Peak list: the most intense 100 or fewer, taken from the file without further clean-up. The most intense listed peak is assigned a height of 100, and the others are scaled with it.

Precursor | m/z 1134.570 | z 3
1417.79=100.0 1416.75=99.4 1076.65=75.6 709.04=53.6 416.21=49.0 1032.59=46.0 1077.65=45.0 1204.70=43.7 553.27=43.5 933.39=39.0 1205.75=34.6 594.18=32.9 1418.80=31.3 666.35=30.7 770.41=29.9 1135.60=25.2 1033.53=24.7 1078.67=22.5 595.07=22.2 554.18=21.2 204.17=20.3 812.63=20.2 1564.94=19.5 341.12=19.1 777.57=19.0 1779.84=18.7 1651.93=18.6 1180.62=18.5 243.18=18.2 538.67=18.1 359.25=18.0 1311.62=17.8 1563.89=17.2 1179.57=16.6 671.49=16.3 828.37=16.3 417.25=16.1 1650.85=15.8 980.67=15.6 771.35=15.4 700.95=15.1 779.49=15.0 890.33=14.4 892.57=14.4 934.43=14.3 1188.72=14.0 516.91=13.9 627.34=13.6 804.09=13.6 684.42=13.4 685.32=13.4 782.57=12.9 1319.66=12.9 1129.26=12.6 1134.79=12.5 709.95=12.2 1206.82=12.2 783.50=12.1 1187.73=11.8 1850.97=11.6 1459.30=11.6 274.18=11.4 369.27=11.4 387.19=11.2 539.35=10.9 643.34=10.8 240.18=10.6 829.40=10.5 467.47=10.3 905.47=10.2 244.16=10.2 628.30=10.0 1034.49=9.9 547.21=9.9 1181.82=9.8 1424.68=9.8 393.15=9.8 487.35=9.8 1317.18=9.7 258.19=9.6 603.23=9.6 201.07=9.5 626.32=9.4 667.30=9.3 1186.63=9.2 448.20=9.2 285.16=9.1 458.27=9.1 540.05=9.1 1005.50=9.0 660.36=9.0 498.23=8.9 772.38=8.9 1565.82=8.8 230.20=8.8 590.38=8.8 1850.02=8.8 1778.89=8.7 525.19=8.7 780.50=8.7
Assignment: KEEVGGAVYVFMNQAGASFPDQPSLLLHGPSR, probability 0.99
Formula: C152H233N41O46S
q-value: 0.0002
Taxon: Mus musculus
Order taken from the database: K1-E2, V4-V8, M12-N13, G16-A17, P23-S24, P30-R32
Identified fragments: 230.20 a2+ | 240.18 b2-H2O+ | 258.19 b2+ | 359.25 y3+ | 387.19 b3+ | 416.21 y4+ | 417.25 y4+ isotope | 458.27 a4+ or b9-H2O++ | 467.47 b9++ | 516.91 b10++ | 553.27 y5+ | 554.18 y5+ isotope | 590.38 b11++ | 643.34 a7+ | 660.36 y12++ or y19+++ | 666.35 y6+ | 667.30 y6+ isotope | 709.04 y13++ | 770.41 b8+ | 771.35 b8+ isotope | 779.49 y7+ | 780.50 y7+ isotope | 782.57 y14++ | 812.63 b15++ | 892.57 y8+ | 933.39 b9+ | 934.43 b9+ isotope | 980.67 y19-H2O++ | 1032.59 b10+ | 1033.53 b10+ isotope | 1076.65 y10+ | 1077.65 y10+ isotope | 1179.57 b11+ | 1186.63 y11-H2O+ | 1204.70 y11+ | 1205.75 y11+ isotope | 1319.66 y12+ | 1416.75 y13+ | 1417.79 y13+ isotope | 1424.68 b13+ | 1563.89 y14+ | 1564.94 y14+ isotope | 1650.85 y15+ | 1651.93 y15+ isotope | 1778.89 y17+ | 1850.02 y18+ | 1850.97 y18+ isotope

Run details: The sample derives from Mus musculus. Cell surface proteins biotinylated with Sulfo-NHS-SS-biotin and enriched, then digested; about 1 µg loaded on Evotips and separated on an Evosep One (15 cm column, 44 min) coupled to an Orbitrap Fusion Lumos, positive mode, with ion trap CID MS2. The proteins underwent trypsin digestion. MS/MS on Orbitrap Fusion Lumos, fragmentation by HCD. Low-resolution MS/MS; allow 0.5 m/z on fragment masses.